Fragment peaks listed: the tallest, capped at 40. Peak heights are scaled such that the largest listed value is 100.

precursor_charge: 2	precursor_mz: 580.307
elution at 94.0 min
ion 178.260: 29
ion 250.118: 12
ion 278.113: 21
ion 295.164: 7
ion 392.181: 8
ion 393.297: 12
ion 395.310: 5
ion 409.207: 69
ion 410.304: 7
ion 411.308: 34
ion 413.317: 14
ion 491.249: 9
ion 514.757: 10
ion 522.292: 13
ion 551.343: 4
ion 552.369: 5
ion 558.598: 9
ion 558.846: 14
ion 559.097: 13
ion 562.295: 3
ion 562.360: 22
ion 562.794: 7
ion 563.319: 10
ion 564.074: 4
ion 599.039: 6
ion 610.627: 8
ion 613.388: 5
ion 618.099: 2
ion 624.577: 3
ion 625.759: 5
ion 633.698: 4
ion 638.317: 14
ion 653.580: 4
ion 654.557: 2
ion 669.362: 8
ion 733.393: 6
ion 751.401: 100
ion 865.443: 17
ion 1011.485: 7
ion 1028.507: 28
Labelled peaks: 295.164 y2; 409.207 y3; 522.292 y4; 669.362 y5; 491.249 b4; 638.317 b5; 751.401 b6; 865.443 b7; 1028.507 b8; 392.181 y3-NH3; 733.393 b6-H2O; 1011.485 b8-NH3; 250.118 int. NY-CO; 278.113 int. NY
Possible peptides:
  FLTEFINYI - 99%
Monoisotopic mass: 1158.5961 Da; Bond coverage: 5 of 8; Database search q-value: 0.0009; Protein match: DDRGK domain-containing protein 1 (DDRGK1, Q96HY6); Precursor neutral mass: 1158.599 Da

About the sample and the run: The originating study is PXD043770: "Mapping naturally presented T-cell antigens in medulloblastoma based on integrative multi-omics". The biological source of the sample is Homo sapiens. Experimental condition: material: brain tumor tissue; clinical group: medulloblastoma; extract: HLA class I immunoprecipitation (W6/32). Note that the peptides were measured with no protease digestion. Acquired on Orbitrap Fusion Lumos with CID.